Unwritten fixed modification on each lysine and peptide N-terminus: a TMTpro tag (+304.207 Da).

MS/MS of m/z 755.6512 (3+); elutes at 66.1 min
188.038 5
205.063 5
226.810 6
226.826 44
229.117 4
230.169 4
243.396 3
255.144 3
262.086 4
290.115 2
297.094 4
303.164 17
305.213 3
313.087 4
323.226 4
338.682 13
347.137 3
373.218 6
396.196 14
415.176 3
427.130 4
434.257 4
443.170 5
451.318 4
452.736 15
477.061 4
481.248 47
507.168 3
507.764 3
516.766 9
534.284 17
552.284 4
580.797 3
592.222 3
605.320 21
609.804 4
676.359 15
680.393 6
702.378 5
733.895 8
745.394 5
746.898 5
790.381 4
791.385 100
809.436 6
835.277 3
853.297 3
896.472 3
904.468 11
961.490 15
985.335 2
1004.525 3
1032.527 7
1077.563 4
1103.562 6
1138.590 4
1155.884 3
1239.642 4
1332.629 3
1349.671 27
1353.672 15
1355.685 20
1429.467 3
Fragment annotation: 297.094: y_2 +M[Oxidation]M, 534.284: b_2 +ND, 605.320: b_3 +A, 676.359: b_4 +A, 791.385: b_5 +D, 904.468: b_6 +L, 961.490: b_7 +G, 1032.527: b_8 +A, 1103.562: b_9 +A, 290.115: y_3-CH4SO, 347.137: y_4-CH4SO, 592.222: y_7-CH4SO, 1004.525: a_8, 262.086: int(GGM[Oxidation]), 305.213: tag ion
Rank 1: NDAADLGAAGGM[Oxidation]GGMGGMGGM[Oxidation]M
Reliability: very low
Other contenders: NDAADLGAAGGMGGMGGM[Oxidation]GGM[Oxidation]M, very low; NDAADLGAAGGMGGM[Oxidation]GGMGGM[Oxidation]M, very low; NDAADLGAAGGMGGMGGMGGM[Oxidation]M[Oxidation], very low
The doubt is over which residue is modified.
Probable second peptide in the scan: EFVESLETPR [z=2] - 373.218: y_3, 680.393: b_3, 702.378: y_6, 809.436: b_4, 896.472: b_5, 1077.563: y_9, 1138.590: b_7, 1239.642: b_8

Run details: enzyme=trypsin. Instrument for these spectra: Orbitrap Fusion Lumos.